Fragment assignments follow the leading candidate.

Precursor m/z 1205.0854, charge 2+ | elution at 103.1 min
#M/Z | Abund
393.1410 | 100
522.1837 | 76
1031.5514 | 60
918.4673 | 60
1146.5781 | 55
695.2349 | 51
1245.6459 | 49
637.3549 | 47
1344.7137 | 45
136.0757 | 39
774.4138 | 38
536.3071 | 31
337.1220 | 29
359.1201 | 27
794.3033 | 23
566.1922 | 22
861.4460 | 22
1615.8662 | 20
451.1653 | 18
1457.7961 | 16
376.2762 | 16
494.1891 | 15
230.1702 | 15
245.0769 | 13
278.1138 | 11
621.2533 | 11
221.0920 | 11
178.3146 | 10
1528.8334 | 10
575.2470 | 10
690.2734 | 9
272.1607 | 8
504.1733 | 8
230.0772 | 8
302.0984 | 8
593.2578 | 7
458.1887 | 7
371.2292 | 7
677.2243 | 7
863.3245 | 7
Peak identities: 136.0757 [imm(Y)], 221.0920 [YG internal], 230.0772 [GGD internal], 230.1702 [intact tag], 245.0769 [DE internal], 272.1607 [SAI internal], 278.1138 [YGG internal], 302.0984 [GDE internal], 337.1220 [b2], 359.1201 [GGDE internal], 371.2292 [VSAI internal], 376.2762 [y1], 393.1410 [YGGD internal], 451.1653 [b4], 536.3071 [y2], 566.1922 [b5], 637.3549 [y3], 677.2243 [b6-H2O], 695.2349 [b6], 774.4138 [y4], 794.3033 [b7], 861.4460 [y5], 863.3245 [b8-H2O], 918.4673 [y6], 1031.5514 [y7], 1146.5781 [y8], 1245.6459 [y9], 1344.7137 [y10], 1457.7961 [y11], 1528.8334 [y12], 1615.8662 [y13]
Best hit: (+42.01)-MYGGDEVSAIVVDLGSHTC(+57.02)K(+229.16) (prob. 99%)
Elemental formula: C100[13C]4H166N25[15N]O35S2
Calculated monoisotopic mass: 2408.1555 Da
Cleavages seen: 17 of 19

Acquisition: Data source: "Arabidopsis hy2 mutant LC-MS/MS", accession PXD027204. The material is from Arabidopsis thaliana. Conditions of this sample: strain: Col-4; material: seedlings; genotype: wild type; medium: half-strength Murashige and Skoog, 1% sucrose, agar; fraction: 5. Protease used: trypsin. Fragmentation by HCD; spectra measured on Orbitrap Fusion Lumos.